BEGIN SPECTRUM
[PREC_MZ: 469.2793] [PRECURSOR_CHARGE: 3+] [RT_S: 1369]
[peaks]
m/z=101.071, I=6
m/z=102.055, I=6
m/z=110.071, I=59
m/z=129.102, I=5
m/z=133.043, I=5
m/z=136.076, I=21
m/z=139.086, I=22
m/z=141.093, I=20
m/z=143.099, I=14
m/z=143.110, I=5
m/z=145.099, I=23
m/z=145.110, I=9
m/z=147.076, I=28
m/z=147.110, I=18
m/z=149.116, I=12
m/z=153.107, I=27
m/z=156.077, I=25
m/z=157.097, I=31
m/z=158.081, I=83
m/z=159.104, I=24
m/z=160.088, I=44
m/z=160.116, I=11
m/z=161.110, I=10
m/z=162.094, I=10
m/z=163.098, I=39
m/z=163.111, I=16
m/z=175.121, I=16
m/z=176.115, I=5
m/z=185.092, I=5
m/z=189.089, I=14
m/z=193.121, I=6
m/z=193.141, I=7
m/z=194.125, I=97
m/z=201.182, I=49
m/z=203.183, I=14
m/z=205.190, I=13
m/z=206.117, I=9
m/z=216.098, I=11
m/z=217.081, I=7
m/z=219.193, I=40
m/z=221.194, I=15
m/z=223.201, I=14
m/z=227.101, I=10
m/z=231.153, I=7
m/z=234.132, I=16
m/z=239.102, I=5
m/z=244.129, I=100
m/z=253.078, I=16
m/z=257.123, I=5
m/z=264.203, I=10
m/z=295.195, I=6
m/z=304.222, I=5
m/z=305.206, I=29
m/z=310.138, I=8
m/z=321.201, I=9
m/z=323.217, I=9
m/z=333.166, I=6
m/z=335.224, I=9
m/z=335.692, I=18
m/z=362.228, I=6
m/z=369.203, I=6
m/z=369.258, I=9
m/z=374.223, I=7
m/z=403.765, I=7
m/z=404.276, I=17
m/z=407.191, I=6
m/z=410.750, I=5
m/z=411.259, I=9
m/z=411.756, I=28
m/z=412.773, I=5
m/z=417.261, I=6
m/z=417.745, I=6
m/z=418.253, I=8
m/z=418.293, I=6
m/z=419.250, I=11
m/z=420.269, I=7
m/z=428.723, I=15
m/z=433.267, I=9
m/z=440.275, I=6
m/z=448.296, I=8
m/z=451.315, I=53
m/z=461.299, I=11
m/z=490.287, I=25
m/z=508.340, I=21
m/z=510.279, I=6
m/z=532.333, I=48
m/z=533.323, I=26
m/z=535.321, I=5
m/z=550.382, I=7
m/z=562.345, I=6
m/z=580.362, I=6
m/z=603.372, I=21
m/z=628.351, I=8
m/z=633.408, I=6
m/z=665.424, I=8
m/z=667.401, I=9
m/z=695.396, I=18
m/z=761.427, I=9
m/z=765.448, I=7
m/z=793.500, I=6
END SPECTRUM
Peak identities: 110.07 imm H, 335.69 b3²⁺, 418.29 b1, 428.72 b5²⁺, 451.32 y1, 533.32 b2, 550.38 y2
Match: [iTRAQ8plex]-LDHADVK[iTRAQ8plex] (prob. 90%)
Elemental formula: C48[13C]14H104N16[15N]2O18; Monoisotopic mass: 1404.8186 Da; Error: -1.8 ppm; Share of listed intensity explained: 11%; Backbone bonds with an ion: 5 of 6; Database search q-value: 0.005; Order not fixed by the main ion series: A4-D5

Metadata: Organism(s): Penaeus vannamei. The sample: material: hepatopancreas; treatment: white spot syndrome virus infection; time: 12 h post infection. Proteins were cut into peptides with trypsin. Acquired on Q Exactive HF.